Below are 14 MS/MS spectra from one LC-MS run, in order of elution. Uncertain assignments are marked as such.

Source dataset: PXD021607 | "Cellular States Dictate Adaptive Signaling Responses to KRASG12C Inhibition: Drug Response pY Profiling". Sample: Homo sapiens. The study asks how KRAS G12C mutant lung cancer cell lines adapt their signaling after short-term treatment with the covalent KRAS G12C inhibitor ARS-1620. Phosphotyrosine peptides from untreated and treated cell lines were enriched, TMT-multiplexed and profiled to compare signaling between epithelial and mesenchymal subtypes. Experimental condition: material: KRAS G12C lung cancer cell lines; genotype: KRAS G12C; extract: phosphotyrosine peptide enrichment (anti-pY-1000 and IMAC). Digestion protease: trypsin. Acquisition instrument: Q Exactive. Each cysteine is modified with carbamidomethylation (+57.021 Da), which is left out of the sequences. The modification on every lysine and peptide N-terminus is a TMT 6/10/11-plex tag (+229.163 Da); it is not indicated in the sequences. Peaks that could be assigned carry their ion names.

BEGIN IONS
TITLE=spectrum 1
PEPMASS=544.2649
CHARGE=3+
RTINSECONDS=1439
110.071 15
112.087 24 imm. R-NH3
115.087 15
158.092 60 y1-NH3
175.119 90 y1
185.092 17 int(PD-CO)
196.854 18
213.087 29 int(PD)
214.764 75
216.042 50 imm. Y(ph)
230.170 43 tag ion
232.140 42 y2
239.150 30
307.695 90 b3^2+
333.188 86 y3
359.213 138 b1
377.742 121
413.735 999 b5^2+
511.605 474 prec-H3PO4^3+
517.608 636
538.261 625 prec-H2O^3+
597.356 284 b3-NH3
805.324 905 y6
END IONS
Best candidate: EVRPDTQY[Phospho]TGR - 98%
PTMs: phosphorylation on Y8
Theoretical neutral mass: 1629.7715 Da
Error: +0.8 ppm
Explained intensity: 81%

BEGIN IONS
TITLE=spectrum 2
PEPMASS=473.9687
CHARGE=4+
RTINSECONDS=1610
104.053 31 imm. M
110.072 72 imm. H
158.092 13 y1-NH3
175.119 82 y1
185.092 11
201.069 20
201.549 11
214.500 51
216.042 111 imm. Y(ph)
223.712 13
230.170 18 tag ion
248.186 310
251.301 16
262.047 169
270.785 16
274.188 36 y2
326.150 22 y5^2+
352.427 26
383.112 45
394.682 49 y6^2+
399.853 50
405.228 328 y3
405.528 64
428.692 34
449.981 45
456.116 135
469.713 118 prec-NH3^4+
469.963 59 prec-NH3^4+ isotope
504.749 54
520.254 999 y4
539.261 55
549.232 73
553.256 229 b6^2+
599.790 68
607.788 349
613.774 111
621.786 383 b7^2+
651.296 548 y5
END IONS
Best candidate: Y[Phospho]RFQSNHMDMVR - 95%
PTMs: phosphorylation on Y1
Theoretical neutral mass: 1891.8426 Da
Error: +1.7 ppm
Explained intensity: 64%
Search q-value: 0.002

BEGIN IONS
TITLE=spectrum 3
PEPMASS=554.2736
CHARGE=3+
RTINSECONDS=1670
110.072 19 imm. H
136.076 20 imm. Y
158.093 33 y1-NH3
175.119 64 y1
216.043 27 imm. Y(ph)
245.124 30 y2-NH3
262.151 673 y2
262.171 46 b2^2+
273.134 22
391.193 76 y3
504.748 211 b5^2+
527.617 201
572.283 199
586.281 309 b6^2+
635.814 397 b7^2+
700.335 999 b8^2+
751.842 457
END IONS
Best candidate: HRIY[Phospho]EYVESR - 98%
PTMs: phosphorylation on Y4
Theoretical neutral mass: 1659.7973 Da
Error: +1.0 ppm
Explained intensity: 77%
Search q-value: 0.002

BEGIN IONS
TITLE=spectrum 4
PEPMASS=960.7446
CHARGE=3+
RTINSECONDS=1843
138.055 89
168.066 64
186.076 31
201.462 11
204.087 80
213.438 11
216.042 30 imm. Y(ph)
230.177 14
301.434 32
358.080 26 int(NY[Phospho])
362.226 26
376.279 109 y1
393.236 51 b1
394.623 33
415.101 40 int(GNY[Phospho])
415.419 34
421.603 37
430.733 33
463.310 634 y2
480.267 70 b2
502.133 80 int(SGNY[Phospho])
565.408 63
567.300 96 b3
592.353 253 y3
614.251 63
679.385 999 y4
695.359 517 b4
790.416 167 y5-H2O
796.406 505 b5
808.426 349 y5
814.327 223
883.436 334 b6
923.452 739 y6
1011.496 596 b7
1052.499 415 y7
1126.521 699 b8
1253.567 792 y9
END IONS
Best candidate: YSSQTSQDSGNY[Phospho]SNEDESESK - 90% / YSSQTSQDS[Phospho]GNYSNEDESESK - 10%
The fragments leave the site open.
PTMs: phosphorylation on Y12
Theoretical neutral mass: 2879.2024 Da
Error: +3.3 ppm
Explained intensity: 90%

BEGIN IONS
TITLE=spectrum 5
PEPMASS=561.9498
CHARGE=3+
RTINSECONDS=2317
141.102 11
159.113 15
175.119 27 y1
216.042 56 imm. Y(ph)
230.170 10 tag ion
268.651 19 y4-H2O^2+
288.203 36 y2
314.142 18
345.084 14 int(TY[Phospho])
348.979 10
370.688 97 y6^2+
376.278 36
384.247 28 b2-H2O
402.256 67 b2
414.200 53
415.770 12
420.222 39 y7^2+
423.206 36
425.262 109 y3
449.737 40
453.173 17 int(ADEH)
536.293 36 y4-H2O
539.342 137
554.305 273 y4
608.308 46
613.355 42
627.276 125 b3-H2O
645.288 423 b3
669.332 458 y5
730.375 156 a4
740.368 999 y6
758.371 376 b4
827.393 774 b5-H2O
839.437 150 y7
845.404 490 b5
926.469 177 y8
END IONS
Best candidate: ATY[Phospho]LSVADEHLR - 99%
PTMs: phosphorylation on Y3
Theoretical neutral mass: 1682.8232 Da
Error: +2.6 ppm
Explained intensity: 92%
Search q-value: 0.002

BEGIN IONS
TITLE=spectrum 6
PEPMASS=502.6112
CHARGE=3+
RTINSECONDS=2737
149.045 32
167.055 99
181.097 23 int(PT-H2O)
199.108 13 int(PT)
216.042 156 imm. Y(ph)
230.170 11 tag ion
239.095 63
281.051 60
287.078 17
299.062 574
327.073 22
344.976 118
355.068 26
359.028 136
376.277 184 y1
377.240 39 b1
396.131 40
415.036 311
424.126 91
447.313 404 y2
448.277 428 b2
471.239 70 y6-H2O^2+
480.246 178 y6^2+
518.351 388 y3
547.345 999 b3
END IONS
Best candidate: FAVPTY[Phospho]AAK - 85% / FAVPT[Phospho]YAAK - 15%
The fragments leave the site open.
PTMs: phosphorylation on Y6
Theoretical neutral mass: 1504.8097 Da
Error: +1.4 ppm
Explained intensity: 65%

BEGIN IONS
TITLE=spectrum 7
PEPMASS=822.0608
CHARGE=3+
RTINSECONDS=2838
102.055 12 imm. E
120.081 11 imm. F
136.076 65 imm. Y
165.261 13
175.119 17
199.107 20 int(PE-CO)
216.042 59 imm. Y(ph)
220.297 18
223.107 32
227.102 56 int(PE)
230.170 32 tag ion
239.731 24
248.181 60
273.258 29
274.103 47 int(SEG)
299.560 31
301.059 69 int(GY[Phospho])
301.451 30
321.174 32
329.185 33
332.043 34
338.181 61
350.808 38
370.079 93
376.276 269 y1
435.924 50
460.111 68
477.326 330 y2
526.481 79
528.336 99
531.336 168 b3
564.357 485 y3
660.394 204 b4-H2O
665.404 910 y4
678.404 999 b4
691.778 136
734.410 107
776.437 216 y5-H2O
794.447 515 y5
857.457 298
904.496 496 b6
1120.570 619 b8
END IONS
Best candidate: ITSFPESEGY[Phospho]SYETSTK - 55% / ITSFPESEGYS[Phospho]YETSTK - 25% / ITSFPESEGYSY[Phospho]ETSTK - 15%
The fragments leave the site open.

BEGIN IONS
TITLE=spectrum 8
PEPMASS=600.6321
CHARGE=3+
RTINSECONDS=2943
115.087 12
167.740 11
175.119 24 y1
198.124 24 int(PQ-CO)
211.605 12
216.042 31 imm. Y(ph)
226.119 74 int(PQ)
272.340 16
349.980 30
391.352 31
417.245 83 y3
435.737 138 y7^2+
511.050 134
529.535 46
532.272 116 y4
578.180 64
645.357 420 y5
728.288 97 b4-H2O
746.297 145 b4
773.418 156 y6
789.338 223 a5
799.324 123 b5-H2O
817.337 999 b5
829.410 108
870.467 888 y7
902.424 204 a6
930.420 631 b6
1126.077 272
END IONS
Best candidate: EGY[Phospho]SALPQLDIER - 99%
PTMs: phosphorylation on Y3
Theoretical neutral mass: 1798.8705 Da
Error: +2.2 ppm
Explained intensity: 86%
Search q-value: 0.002

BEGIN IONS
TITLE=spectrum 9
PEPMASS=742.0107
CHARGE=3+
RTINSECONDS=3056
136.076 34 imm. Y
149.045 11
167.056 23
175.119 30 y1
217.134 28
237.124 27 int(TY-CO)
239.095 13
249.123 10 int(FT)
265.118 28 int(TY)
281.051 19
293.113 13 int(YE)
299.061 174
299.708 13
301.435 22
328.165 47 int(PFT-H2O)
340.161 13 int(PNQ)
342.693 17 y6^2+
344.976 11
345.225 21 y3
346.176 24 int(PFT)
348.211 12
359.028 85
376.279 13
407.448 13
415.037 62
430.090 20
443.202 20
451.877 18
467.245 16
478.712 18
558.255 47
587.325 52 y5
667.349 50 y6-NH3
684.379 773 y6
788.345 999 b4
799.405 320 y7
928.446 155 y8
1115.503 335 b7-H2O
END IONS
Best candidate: TY[Phospho]VDPFTYEDPNQAVR - 90%
PTMs: phosphorylation on Y2
Theoretical neutral mass: 2223.0088 Da
Error: +0.7 ppm
Explained intensity: 82%

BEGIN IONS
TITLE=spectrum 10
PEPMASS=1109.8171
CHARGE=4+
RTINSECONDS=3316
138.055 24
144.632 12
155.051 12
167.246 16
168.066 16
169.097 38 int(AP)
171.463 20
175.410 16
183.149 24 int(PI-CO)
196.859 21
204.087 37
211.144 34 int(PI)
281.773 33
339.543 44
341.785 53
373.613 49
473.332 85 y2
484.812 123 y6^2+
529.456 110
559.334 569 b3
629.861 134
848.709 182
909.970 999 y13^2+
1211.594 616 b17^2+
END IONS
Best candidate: LTDPKEDPIY[Phospho]DEPEGLAPVPPQGLY[Phospho]DLPREPK - 60%

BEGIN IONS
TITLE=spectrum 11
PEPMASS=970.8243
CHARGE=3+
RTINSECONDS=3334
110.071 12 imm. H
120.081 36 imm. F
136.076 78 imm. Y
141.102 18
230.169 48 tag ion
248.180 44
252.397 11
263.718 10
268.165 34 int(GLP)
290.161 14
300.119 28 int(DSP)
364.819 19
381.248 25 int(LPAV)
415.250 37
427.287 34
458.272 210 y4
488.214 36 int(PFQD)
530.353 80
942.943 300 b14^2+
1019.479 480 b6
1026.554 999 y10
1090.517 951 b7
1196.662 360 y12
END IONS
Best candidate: Y[Phospho]SAFQLAPFQDHGLPAVSVDSPVR - 55%

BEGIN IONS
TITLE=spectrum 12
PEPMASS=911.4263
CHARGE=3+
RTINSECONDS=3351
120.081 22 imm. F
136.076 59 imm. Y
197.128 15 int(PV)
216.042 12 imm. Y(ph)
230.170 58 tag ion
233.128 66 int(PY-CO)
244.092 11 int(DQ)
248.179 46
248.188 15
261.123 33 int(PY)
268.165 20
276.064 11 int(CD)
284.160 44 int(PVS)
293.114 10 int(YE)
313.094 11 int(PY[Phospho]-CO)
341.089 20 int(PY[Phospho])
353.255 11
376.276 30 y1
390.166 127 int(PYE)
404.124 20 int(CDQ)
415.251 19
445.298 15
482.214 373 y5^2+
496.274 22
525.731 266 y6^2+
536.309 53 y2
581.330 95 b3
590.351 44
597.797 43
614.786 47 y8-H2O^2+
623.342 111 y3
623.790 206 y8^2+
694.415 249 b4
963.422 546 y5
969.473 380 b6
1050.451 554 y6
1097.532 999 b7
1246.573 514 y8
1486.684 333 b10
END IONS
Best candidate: GFFICDQPYEPVSPY[Phospho]SCK - 99%
PTMs: phosphorylation on Y15
Theoretical neutral mass: 2731.2469 Da
Error: +3.7 ppm
Explained intensity: 96%
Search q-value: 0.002

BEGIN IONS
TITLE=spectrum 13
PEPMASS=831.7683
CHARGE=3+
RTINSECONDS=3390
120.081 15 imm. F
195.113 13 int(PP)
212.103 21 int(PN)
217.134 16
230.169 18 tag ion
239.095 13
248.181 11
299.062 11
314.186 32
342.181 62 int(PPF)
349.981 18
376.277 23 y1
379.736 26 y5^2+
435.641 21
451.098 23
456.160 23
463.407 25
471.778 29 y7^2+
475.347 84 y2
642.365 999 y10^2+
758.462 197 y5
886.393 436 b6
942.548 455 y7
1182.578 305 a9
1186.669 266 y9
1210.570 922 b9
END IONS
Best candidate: AGVDY[Phospho]APNLPPFPSPADVK - 90%
PTMs: phosphorylation on Y5
Theoretical neutral mass: 2492.2758 Da
Error: +2.9 ppm
Explained intensity: 95%
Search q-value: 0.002

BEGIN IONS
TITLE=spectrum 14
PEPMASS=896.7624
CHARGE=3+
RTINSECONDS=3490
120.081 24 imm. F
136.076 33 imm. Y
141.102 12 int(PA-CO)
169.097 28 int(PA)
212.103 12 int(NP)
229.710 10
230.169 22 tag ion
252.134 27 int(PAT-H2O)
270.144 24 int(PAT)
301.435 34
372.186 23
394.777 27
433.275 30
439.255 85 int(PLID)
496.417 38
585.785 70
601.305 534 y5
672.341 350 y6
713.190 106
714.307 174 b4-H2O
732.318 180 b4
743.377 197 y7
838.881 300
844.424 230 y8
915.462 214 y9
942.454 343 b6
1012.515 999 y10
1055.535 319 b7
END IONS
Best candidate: AY[Phospho]TSPLIDMFNNPATAAPNSQR - 90%
PTMs: phosphorylation on Y2
Theoretical neutral mass: 2687.2618 Da
Error: +1.3 ppm
Explained intensity: 86%
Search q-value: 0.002